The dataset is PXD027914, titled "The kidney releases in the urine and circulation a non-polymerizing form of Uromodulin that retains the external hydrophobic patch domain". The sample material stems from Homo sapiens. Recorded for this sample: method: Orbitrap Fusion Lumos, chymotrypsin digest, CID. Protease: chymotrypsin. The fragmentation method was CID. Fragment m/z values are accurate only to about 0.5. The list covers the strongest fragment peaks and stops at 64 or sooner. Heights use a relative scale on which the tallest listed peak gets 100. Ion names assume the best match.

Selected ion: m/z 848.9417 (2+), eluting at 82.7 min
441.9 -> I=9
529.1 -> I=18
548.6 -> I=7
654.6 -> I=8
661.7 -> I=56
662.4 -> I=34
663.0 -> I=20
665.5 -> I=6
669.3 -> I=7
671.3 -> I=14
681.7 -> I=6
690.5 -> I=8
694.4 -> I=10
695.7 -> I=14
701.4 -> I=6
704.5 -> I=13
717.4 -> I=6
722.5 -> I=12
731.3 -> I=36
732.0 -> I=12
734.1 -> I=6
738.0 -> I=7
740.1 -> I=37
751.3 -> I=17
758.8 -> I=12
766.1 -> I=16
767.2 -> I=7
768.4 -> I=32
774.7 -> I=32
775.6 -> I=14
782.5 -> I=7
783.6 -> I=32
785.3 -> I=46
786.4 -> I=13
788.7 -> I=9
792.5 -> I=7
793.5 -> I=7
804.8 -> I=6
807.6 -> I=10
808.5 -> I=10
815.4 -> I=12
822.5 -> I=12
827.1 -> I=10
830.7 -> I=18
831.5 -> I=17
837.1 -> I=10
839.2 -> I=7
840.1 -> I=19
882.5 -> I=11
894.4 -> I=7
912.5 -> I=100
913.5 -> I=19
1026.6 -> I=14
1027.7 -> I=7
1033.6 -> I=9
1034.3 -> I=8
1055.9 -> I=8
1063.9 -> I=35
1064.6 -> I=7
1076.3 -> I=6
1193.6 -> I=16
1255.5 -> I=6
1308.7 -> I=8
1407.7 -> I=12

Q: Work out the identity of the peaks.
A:
- y8, 815.4
- y9 +P, 912.5
- y10 +N, 1026.6
- y12 +ND, 1255.5
- b6, 671.3
- b7 +N, 785.3
- b8 +P, 882.5
- b8 2+, 441.9
- b11 +PTL, 1193.6
- b12 +D, 1308.7
- b13 +V, 1407.7
- b13 2+, 704.5
- b14 2+ +A, 740.1
- b15 2+ +S, 783.6
- y7-NH3, 701.4
- y9-H2O, 894.4
- b7-NH3, 768.4
- parent-H2O 2+, 840.1
- b7 M+1, 786.4
- y9 M+1, 913.5
- y10 M+1, 1027.7

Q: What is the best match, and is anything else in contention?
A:
* VKDVNDNPPTLDVASL (confident)

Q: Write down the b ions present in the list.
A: b6, b7, b8, b11, b12, b13, b14 and b15.